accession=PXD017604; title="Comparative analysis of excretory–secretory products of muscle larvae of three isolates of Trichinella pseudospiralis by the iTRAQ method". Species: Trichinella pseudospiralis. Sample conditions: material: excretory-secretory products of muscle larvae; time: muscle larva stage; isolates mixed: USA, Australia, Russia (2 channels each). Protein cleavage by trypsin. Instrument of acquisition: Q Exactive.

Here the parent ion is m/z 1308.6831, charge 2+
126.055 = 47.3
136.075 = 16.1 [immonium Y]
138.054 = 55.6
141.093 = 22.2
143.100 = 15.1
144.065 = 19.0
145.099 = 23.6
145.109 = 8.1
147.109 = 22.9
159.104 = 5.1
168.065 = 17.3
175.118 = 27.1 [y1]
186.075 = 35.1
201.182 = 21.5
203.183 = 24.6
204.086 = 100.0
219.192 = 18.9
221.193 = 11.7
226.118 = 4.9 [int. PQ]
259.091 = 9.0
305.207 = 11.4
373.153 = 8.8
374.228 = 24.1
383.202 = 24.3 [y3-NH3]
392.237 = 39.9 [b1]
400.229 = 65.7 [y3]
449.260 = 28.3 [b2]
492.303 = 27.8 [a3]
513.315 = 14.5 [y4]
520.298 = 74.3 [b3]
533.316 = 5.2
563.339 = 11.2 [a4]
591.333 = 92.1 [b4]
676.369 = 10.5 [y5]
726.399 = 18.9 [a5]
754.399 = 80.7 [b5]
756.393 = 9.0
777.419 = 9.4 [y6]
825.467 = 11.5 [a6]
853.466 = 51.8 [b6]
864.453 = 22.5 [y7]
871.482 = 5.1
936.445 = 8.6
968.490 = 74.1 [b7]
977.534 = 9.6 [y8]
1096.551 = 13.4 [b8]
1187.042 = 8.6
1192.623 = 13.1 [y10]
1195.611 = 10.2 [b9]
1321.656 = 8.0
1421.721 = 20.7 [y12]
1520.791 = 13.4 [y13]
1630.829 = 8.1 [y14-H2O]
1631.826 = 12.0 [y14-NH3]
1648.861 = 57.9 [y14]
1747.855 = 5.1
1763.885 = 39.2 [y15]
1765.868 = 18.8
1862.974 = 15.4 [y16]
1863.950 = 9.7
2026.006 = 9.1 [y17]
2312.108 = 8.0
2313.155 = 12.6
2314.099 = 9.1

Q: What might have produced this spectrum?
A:
- [iTRAQ8plex]-SGAAYVN[Deamidated]QVTQSQLSTYLPQR	99%

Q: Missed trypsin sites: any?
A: Zero.

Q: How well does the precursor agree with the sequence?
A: The error is +0.7 ppm, given a calculated m/z of 1308.6822.

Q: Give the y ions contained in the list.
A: y1, y3, y4, y5, y6, y7, y8, y10, y12, y13, y14, y15, y16 and y17.